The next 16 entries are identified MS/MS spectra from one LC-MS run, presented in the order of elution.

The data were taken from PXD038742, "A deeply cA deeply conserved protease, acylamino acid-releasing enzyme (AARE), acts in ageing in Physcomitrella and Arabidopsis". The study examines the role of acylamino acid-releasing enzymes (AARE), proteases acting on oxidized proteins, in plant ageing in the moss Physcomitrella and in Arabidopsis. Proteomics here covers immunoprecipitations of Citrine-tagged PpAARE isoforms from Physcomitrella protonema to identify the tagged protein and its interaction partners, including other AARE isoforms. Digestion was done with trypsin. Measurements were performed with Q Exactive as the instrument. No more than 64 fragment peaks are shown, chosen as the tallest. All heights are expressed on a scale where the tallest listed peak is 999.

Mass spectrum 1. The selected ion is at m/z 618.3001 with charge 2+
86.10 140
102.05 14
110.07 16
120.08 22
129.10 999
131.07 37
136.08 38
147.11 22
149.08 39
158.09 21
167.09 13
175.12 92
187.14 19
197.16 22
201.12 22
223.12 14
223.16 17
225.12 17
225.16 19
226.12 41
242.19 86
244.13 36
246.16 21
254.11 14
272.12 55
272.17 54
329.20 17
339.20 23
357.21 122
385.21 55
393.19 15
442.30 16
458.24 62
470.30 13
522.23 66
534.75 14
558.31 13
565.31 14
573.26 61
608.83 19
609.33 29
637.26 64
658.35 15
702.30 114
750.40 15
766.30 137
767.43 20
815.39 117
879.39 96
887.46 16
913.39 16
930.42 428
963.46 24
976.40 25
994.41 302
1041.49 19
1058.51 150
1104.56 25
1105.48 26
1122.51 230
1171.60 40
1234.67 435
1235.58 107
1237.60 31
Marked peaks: 175.12 [y1 +R]; 246.16 [y2 +A]; 393.19 [y3 +M[+15.9949]]; 522.23 [y4 +E]; 637.26 [y5 +D]; 766.30 [y6 +E]; 879.39 [y7 +I]; 994.41 [y8 +D]; 1122.51 [y9 +K]; 242.19 [b2 +IK]; 357.21 [b3 +D]; 470.30 [b4 +I]; 158.09 [y1-NH3]; 458.24 [y4-CH4SO]; 573.26 [y5-CH4SO]; 702.30 [y6-CH4SO]; 815.39 [y7-CH4SO]; 930.42 [y8-CH4SO]; 976.40 [y8-H2O]; 1058.51 [y9-CH4SO]; 1105.48 [y9-NH3]; 225.16 [b2-NH3]; 339.20 [b3-H2O]; 442.30 [a4]; 86.10 [immonium L/I]; 102.05 [immonium E]
Assignment: IKDIEDEM[+15.9949]AR
Estimated probability: 99%
PTMs: oxidation on M8 | Chemical formula: C50H86N14O20S | Precursor mass error: -0.6 ppm | Bond coverage: 9 of 9

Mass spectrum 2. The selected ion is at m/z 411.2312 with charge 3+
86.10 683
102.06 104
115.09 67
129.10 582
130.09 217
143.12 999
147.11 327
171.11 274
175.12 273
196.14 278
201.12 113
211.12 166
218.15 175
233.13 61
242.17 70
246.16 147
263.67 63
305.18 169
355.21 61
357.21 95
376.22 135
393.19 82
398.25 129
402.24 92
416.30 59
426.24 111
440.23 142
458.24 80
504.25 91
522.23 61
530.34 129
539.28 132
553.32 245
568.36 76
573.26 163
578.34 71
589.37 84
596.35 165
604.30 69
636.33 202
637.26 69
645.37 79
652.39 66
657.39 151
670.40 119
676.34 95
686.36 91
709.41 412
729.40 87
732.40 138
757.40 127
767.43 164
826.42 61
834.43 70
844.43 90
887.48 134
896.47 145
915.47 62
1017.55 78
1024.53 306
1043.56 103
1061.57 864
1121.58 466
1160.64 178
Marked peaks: 147.11 [y1 +K]; 218.15 [y2 +A]; 305.18 [y3 +S]; 376.22 [y4 +A]; 539.28 [y5 +Y]; 636.33 [y6 +P]; 834.43 [y8 +PT]; 1061.57 [y10 +AR]; 1160.64 [y11 +V]; 171.11 [b2 +AV]; 398.25 [b4 +AR]; 596.35 [b6 +PT]; 129.10 [y1-H2O]; 130.09 [y1-NH3]; 201.12 [y2-NH3]; 1043.56 [y10-H2O]; 578.34 [b6-H2O]; 143.12 [a2]; 568.36 [a6]; 355.21 [internal RPT]
Assignment: AVARPTPYASAK
Estimated probability: 99%
PTMs: none | Chemical formula: C55H90N16O16 | Precursor mass error: -0.2 ppm | Bond coverage: 9 of 11

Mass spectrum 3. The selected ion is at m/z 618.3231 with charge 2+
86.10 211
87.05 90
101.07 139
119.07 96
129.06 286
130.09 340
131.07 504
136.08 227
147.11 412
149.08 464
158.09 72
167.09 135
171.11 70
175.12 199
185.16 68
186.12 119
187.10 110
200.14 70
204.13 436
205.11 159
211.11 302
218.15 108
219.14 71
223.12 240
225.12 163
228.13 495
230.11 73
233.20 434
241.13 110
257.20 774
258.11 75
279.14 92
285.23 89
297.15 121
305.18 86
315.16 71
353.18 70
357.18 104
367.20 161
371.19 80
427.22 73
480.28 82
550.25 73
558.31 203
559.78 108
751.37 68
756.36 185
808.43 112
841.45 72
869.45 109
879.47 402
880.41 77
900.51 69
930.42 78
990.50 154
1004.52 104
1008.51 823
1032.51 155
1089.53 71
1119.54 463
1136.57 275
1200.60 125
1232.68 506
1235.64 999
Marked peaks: 147.11 [y1 +K]; 204.13 [y2 +G]; 367.20 [y3 +Y]; 480.28 [y4 +L]; 808.43 [y7 +GRD]; 879.47 [y8 +A]; 1008.51 [y9 +E]; 1136.57 [y10 +Q]; 228.13 [b2 +VQ]; 357.18 [b3 +E]; 756.36 [b7]; 869.45 [b8 +L]; 1032.51 [b9 +Y]; 1089.53 [b10 +G]; 130.09 [y1-NH3]; 186.12 [y2-H2O]; 990.50 [y9-H2O]; 1119.54 [y10-NH3]; 559.78 [y10-H2O^2]; 211.11 [b2-NH3]; 200.14 [a2]; 841.45 [a8]; 1004.52 [a9]; 1235.64 [precursor]; 230.11 [internal QE-CO]; 258.11 [internal QE]; 86.10 [immonium L/I]; 136.08 [immonium Y]
Assignment: VQEAGRDLYGK
Estimated probability: 99%
PTMs: none | Chemical formula: C53H86N16O18 | Precursor mass error: +0.8 ppm | Bond coverage: 8 of 10

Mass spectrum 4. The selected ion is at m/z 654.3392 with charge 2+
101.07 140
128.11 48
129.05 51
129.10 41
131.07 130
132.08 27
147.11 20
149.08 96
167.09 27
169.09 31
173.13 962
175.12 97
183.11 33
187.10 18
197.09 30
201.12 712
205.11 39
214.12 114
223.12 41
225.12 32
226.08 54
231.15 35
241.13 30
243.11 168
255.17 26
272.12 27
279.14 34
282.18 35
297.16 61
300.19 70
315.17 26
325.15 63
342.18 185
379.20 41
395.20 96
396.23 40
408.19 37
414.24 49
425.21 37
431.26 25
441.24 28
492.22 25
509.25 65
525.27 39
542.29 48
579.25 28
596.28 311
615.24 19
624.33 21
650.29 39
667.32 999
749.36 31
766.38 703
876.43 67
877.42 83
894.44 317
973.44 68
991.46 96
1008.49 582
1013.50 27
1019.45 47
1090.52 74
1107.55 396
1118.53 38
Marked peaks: 175.12 [y1 +R]; 395.20 [y3 +GY]; 509.25 [y4 +N]; 596.28 [y5 +S]; 667.32 [y6 +A]; 766.38 [y7 +V]; 894.44 [y8 +Q]; 1008.49 [y9 +N]; 1107.55 [y10 +V]; 201.12 [b2 +TV]; 300.19 [b3 +V]; 414.24 [b4 +N]; 542.29 [b5 +Q]; 492.22 [y4-NH3]; 579.25 [y5-NH3]; 650.29 [y6-NH3]; 749.36 [y7-NH3]; 876.43 [y8-H2O]; 877.42 [y8-NH3]; 991.46 [y9-NH3]; 1090.52 [y10-NH3]; 183.11 [b2-H2O]; 282.18 [b3-H2O]; 396.23 [b4-H2O]; 525.27 [b5-NH3]; 624.33 [b6-NH3]; 173.13 [a2]; 214.12 [internal VN]; 243.11 [internal NQ]; 342.18 [internal VNQ]; 441.24 [internal VVNQ]; 101.07 [immonium Q]
Assignment: TVVNQVASNGYR
Estimated probability: 99%
PTMs: none | Chemical formula: C55H90N18O19 | Precursor mass error: +0.7 ppm | Bond coverage: 9 of 11

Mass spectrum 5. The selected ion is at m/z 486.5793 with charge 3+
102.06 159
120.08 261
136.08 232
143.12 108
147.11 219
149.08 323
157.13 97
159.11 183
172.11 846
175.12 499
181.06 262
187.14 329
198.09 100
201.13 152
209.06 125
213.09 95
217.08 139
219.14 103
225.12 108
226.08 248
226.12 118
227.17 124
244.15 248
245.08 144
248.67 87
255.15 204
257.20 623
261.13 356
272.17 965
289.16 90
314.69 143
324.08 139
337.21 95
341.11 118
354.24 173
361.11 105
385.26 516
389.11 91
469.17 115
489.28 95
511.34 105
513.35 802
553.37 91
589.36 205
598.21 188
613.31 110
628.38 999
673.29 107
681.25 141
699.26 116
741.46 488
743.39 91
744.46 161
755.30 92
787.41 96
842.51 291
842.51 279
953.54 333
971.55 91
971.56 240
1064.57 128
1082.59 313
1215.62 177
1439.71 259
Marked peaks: 175.12 [y1 +R]; 272.17 [y2 +P]; 385.26 [y3 +L]; 513.35 [y4 +K]; 628.38 [y5 +D]; 314.69 [y5^2]; 741.46 [y6 +L]; 842.51 [y7 +T]; 971.55 [y8 +E]; 1215.62 [y10 +DE]; 255.15 [y2-NH3]; 248.67 [y4-NH3^2]; 953.54 [y8-H2O]; 1082.59 [y9-H2O]; 226.08 [b2-NH3]; 341.11 [b3-NH3]; 469.17 [b4-H2O]; 598.21 [b5-H2O]; 699.26 [b6-H2O]; 217.08 [internal DE-CO]; 245.08 [internal DE]; 102.06 [immonium E]
Assignment: QNDEETLDKLPR
Estimated probability: 99%
PTMs: none | Chemical formula: C60H100N18O24 | Precursor mass error: +0.2 ppm | Bond coverage: 9 of 11

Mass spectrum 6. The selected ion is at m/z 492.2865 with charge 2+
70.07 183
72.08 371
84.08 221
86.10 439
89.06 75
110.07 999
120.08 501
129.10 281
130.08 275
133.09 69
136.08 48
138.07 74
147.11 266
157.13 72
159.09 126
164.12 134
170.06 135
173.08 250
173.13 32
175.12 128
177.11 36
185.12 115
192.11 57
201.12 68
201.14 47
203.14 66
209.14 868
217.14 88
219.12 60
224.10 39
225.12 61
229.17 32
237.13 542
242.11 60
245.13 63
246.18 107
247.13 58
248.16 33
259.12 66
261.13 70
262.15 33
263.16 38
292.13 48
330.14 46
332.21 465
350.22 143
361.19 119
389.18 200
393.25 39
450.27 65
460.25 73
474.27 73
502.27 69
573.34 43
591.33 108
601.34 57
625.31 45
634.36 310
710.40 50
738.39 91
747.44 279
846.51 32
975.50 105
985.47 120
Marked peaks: 147.11 [y1 +K]; 246.18 [y2 +V]; 393.25 [y3 +F]; 450.27 [y4 +G]; 634.36 [y6 +PS]; 747.44 [y7 +L]; 846.51 [y8 +V]; 237.13 [b2 +HV]; 350.22 [b3 +L]; 591.33 [b6 +PSG]; 738.39 [b7 +F]; 129.10 [y1-H2O]; 130.08 [y1-NH3]; 219.12 [b2-H2O]; 332.21 [b3-H2O]; 209.14 [a2]; 710.40 [a7]; 224.10 [internal PSG-H2O]; 242.11 [internal PSG]; 292.13 [internal SGF]; 389.18 [internal PSGF]; 70.07 [immonium P]; 72.08 [immonium V]; 84.08 [immonium K-NH3]; 86.10 [immonium L/I]; 110.07 [immonium H]; 120.08 [immonium F]
Assignment: HVLPSGFVK
Estimated probability: 99%
PTMs: none | Chemical formula: C47H74N12O11 | Precursor mass error: -1.6 ppm | Bond coverage: 7 of 8

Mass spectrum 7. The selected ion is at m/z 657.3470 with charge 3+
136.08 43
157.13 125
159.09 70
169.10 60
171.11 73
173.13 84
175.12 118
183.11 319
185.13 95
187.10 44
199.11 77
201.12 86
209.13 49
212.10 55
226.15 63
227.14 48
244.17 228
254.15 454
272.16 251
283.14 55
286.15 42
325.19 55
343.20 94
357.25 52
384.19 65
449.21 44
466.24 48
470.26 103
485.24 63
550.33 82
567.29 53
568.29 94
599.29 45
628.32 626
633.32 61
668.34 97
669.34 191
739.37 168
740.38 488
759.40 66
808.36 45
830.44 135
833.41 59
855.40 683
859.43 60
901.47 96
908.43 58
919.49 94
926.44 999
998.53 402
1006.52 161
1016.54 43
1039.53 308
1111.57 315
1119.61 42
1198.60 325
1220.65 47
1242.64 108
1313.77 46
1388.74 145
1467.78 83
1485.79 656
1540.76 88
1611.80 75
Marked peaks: 244.17 [y2 +PK]; 470.26 [y4 +PE]; 633.32 [y5 +Y]; 919.49 [y8 +GTK]; 1006.52 [y9 +S]; 1119.61 [y10 +L]; 1220.65 [y11 +T]; 1388.74 [y13 +PA]; 1485.79 [y14 +P]; 199.11 [b2 +TP]; 384.19 [b4 +NA]; 485.24 [b5 +T]; 226.15 [y2-H2O]; 227.14 [y2-NH3]; 901.47 [y8-H2O]; 1467.78 [y14-H2O]; 833.41 [b9-H2O]; 171.11 [a2]; 283.14 [internal PNA]; 136.08 [immonium Y]
Assignment: TPNATPPATLSGTKYPEPK
Estimated probability: 99%
PTMs: none | Chemical formula: C88H140N22O29 | Precursor mass error: +1.8 ppm | Bond coverage: 11 of 18

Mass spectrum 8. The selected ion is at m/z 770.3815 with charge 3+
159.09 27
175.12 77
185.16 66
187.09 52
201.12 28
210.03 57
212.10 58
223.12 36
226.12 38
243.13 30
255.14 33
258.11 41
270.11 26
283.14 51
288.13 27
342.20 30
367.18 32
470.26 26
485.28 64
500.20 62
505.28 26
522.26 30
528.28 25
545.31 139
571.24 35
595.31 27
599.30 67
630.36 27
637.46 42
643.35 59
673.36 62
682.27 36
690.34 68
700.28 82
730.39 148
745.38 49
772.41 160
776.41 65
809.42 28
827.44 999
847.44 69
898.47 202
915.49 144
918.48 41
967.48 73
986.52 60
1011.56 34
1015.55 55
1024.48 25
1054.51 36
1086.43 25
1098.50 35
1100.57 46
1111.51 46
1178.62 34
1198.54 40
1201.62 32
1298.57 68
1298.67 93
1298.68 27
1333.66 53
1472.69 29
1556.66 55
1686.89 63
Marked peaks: 175.12 [y1 +R]; 545.31 [y5]; 673.36 [y7 +GA]; 730.39 [y8 +G]; 827.44 [y9 +P]; 898.47 [y10 +A]; 1011.56 [y11 +I]; 470.26 [b5]; 599.30 [b6 +E]; 1098.50 [b11]; 1298.57 [b13 +AE]; 528.28 [y5-NH3]; 809.42 [y9-H2O]; 690.34 [y15-H2O^2]; 185.16 [a2]; 212.10 [internal PGG]; 226.12 [internal APG]; 258.11 [internal EGA]; 283.14 [internal APGG]; 500.20 [internal PESAD]; 571.24 [internal PESADA]
Assignment: VIEGAEPESADAEIAPGGAPVSSR
Estimated probability: 90%
PTMs: none | Chemical formula: C97H157N27O38 | Precursor mass error: +1.9 ppm | Bond coverage: 10 of 23

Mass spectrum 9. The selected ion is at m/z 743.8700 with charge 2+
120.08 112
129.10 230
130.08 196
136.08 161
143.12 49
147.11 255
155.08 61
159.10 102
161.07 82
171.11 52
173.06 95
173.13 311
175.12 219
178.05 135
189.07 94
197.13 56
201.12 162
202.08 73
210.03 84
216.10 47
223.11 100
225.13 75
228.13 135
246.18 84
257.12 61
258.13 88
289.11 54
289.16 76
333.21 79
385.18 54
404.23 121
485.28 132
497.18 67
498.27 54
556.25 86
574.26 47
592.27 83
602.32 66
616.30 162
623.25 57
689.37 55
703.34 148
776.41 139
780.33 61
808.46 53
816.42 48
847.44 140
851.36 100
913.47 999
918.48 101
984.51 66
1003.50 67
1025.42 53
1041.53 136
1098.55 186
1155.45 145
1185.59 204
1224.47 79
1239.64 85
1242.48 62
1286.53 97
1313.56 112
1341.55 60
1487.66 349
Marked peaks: 175.12 [y1 +R]; 404.23 [y3 +TQ]; 616.30 [y5 +PD]; 703.34 [y6 +S]; 816.42 [y7 +L]; 913.47 [y8 +P]; 984.51 [y9 +A]; 1041.53 [y10 +G]; 1098.55 [y11 +G]; 1185.59 [y12 +S]; 189.07 [b2 +GM]; 556.25 [b7-H2O]; 161.07 [a2]; 202.08 [internal SGG]
Assignment: GMLSGGAPLSPDTQR
Estimated probability: 99%
PTMs: none | Chemical formula: C61H103N19O22S | Precursor mass error: +0.6 ppm | Bond coverage: 11 of 14

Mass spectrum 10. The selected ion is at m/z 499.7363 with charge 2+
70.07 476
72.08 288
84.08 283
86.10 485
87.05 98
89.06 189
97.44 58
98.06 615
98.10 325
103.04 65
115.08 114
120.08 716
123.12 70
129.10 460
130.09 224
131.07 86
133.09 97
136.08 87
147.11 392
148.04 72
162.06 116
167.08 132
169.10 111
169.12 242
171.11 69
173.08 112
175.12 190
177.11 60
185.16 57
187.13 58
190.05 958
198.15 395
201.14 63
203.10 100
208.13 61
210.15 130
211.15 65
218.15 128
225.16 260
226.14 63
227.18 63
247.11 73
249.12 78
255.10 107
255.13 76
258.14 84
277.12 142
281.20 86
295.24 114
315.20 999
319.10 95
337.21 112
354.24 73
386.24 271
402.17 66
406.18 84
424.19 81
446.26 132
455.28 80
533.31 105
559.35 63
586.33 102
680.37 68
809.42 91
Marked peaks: 147.11 [y1 +K]; 218.15 [y2 +A]; 315.20 [y3 +P]; 386.24 [y4 +A]; 533.31 [y5 +F]; 680.37 [y6 +F]; 809.42 [y7 +E]; 190.05 [b1 +[+42.0106]-M[+15.9949]]; 319.10 [b2 +E]; 129.10 [y1-H2O]; 130.09 [y1-NH3]; 255.10 [b2-CH4SO]; 402.17 [b3-CH4SO]; 162.06 [a1]; 406.18 [internal EFF-H2O]; 424.19 [internal EFF]; 70.07 [immonium P]; 84.08 [immonium K-NH3]; 120.08 [immonium F]
Assignment: [+42.0106]-M[+15.9949]EFFAPAK
Estimated probability: 99%
PTMs: acetylation on the N-terminus and oxidation on M1 | Chemical formula: C47H67N9O13S | Precursor mass error: +0.1 ppm | Bond coverage: 7 of 7

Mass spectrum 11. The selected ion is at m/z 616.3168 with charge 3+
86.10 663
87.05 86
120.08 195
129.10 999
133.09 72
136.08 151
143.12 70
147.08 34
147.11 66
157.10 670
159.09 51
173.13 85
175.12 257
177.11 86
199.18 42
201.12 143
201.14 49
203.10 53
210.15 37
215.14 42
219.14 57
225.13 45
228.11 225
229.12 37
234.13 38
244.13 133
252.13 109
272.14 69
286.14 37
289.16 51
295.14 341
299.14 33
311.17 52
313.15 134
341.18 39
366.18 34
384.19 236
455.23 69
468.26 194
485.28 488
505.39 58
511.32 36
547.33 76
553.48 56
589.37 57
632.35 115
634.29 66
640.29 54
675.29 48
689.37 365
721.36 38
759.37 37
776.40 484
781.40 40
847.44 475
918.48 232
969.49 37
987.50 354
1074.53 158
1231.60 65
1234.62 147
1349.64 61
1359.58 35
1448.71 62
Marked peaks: 175.12 [y1 +R]; 721.36 [y7]; 1234.62 [y11]; 1349.64 [y12 +D]; 1448.71 [y13 +V]; 781.40 [y14^2 +L]; 157.10 [b2 +GV]; 286.14 [b3 +E]; 129.10 [a2]; 86.10 [immonium L/I]; 120.08 [immonium F]
Assignment: GVELVDERLDSPSGFAR
Estimated probability: 90%
PTMs: none | Chemical formula: C79H127N23O28 | Precursor mass error: +3.5 ppm | Bond coverage: 7 of 16

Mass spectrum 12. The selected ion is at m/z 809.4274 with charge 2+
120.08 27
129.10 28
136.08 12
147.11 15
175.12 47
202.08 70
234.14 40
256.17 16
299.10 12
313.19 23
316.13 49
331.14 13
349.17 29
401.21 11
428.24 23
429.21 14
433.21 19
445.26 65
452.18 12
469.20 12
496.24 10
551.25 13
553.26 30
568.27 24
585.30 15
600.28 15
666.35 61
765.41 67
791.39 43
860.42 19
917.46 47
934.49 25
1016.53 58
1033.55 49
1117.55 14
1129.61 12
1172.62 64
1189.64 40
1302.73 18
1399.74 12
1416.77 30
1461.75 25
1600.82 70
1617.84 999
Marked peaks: 175.12 [y1 +R]; 445.26 [y3 +NR]; 934.49 [y8]; 1033.55 [y9 +V]; 1189.64 [y11 +GV]; 1302.73 [y12 +I]; 1416.77 [y13 +N]; 202.08 [b2 +SN]; 316.13 [b3 +N]; 429.21 [b4 +I]; 585.30 [b6 +GV]; 428.24 [y3-NH3]; 600.28 [y5-NH3]; 917.46 [y8-NH3]; 1016.53 [y9-NH3]; 1172.62 [y11-NH3]; 1399.74 [y13-NH3]; 299.10 [b3-NH3]; 469.20 [b5-NH3]; 568.27 [b6-NH3]; 401.21 [a4]; 1617.84 [precursor]; 256.17 [internal GVV]; 313.19 [internal GVVG]; 433.21 [internal FLGD]; 120.08 [immonium F]
Assignment: SNNIGVVGFLGDNRR
Estimated probability: 99%
PTMs: none | Chemical formula: C68H112N24O22 | Precursor mass error: +1.2 ppm | Bond coverage: 7 of 14

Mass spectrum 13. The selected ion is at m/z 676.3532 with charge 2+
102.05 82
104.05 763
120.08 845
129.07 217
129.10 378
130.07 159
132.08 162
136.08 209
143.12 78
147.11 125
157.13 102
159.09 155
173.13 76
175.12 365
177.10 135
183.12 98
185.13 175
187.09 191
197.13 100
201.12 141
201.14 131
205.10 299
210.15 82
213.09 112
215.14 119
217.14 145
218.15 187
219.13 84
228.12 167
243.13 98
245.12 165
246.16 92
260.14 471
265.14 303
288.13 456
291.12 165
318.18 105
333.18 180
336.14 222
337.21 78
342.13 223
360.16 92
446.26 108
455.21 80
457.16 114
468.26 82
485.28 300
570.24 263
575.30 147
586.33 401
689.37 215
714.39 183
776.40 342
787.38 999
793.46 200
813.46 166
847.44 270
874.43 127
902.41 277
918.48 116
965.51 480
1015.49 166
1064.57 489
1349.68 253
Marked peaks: 175.12 [y1 +R]; 793.46 [y6]; 965.51 [y8 +GD]; 1064.57 [y9 +V]; 288.13 [b2 +TW]; 260.14 [a2]; 136.08 [immonium Y]
Assignment: TWVGDQTLLYR
Estimated probability: 90%
PTMs: none | Chemical formula: C62H94N16O18 | Precursor mass error: -1.0 ppm | Bond coverage: 4 of 10
Probably mixed in: FGMLDPDEIDAK (2+), giving 147.11 [y1]; 205.10 [b2]; 218.15 [y2]; 333.18 [y3]; 336.14 [b3]; 446.26 [y4]; 575.30 [y5]; 787.38 [y7]; 902.41 [y8]; 1015.49 [y9]

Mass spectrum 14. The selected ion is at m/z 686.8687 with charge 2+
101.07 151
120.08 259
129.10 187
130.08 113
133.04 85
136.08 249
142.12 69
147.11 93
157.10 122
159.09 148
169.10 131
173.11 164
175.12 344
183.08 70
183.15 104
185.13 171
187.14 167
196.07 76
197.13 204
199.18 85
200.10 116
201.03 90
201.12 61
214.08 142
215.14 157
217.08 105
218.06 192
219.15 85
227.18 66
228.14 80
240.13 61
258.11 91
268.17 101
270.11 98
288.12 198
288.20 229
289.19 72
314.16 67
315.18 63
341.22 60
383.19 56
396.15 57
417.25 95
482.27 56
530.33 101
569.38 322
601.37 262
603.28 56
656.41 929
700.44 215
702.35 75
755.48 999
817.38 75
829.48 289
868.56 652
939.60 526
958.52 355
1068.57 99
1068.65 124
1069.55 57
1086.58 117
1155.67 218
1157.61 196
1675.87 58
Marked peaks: 175.12 [y1 +R]; 288.20 [y2 +L]; 569.38 [y5 +PAL]; 656.41 [y6 +S]; 755.48 [y7 +V]; 868.56 [y8 +L]; 939.60 [y9 +A]; 1068.65 [y10 +E]; 1155.67 [y11 +S]; 218.06 [b2 +GC[+57.0215]]; 169.10 [internal PA]; 185.13 [internal AL]; 199.18 [internal LL-CO]; 217.08 [internal SE]; 227.18 [internal LL]; 270.11 [internal SEA-H2O]; 288.12 [internal SEA]; 133.04 [immonium C(cam)]
Assignment: GC[+57.0215]SEALVSPALLR
Estimated probability: 99%
PTMs: carbamidomethylation on C2 | Chemical formula: C58H101N17O19S | Precursor mass error: +3.5 ppm | Bond coverage: 9 of 12

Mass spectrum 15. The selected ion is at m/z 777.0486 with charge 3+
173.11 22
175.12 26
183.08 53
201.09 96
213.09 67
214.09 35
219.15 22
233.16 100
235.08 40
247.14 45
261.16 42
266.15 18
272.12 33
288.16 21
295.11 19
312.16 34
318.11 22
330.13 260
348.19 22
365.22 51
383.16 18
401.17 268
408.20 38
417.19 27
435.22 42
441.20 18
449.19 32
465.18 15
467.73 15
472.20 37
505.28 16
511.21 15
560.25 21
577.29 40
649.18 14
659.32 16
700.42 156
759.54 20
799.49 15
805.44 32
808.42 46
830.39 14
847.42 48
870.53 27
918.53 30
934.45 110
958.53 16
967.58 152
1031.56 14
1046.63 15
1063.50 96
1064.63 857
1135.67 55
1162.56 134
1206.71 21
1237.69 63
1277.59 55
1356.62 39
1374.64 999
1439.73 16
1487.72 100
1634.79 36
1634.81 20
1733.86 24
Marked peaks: 175.12 [y1 +R]; 449.19 [y3 +NC[+57.0215]]; 577.29 [y4 +K]; 847.42 [y7 +GNV]; 934.45 [y8 +S]; 467.73 [y8^2]; 1063.50 [y9 +E]; 1162.56 [y10 +V]; 1277.59 [y11 +D]; 1374.64 [y12 +P]; 1487.72 [y13 +I]; 1634.79 [y14 +F]; 1733.86 [y15 +V]; 261.16 [b2 +IF]; 408.20 [b3 +M[+15.9949]]; 659.32 [y5-NH3]; 830.39 [y7-NH3]; 1356.62 [y12-H2O]; 233.16 [a2]; 213.09 [internal PD]; 219.15 [internal VF-CO]; 247.14 [internal VF]; 288.16 [internal STV]; 295.11 [internal FM[+15.9949]]; 312.16 [internal PDV]; 348.19 [internal TVF]; 435.22 [internal STVF]; 441.20 [internal PDVE]
Assignment: IFM[+15.9949]STVFIPDVESGNVKNC[+57.0215]R
Estimated probability: 99%
PTMs: oxidation on M3 and carbamidomethylation on C19 | Chemical formula: C101H161N27O32S2 | Precursor mass error: -0.1 ppm | Bond coverage: 14 of 19

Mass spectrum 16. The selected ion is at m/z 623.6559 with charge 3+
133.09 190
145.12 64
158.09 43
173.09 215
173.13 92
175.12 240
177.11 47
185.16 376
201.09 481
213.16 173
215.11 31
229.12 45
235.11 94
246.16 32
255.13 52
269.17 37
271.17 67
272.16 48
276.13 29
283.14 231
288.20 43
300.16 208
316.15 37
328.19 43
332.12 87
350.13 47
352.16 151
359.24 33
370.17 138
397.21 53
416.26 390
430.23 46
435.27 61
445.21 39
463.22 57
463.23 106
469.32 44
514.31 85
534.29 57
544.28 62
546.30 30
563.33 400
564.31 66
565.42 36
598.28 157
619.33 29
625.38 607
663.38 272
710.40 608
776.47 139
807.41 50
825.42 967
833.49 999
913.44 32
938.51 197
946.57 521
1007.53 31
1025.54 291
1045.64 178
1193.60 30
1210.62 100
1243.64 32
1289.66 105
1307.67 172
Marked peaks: 175.12 [y1 +R]; 288.20 [y2 +L]; 359.24 [y3 +A]; 416.26 [y4 +G]; 563.33 [y5 +F]; 710.40 [y6 +F]; 825.42 [y7 +D]; 938.51 [y8 +I]; 1025.54 [y9 +S]; 1210.62 [y11 +GQ]; 1307.67 [y12 +P]; 213.16 [b2 +LV]; 328.19 [b3 +D]; 158.09 [y1-NH3]; 271.17 [y2-NH3]; 546.30 [y5-NH3]; 807.41 [y7-H2O]; 1007.53 [y9-H2O]; 1193.60 [y11-NH3]; 1289.66 [y12-H2O]; 397.21 [b4-H2O]; 544.28 [b5-H2O]; 913.44 [b9-H2O]; 185.16 [a2]; 229.12 [internal ID]; 235.11 [internal SF]; 276.13 [internal FGA]; 283.14 [internal PGQ]; 316.15 [internal SID]; 332.12 [internal DSF-H2O]; 350.13 [internal DSF]; 370.17 [internal PGQS]; 463.22 [internal SIDF]; 598.28 [internal PGQSID]
Assignment: LVDSFPGQSIDFFGALR
Estimated probability: 99%
PTMs: none | Chemical formula: C87H129N21O25 | Precursor mass error: -0.5 ppm | Bond coverage: 13 of 16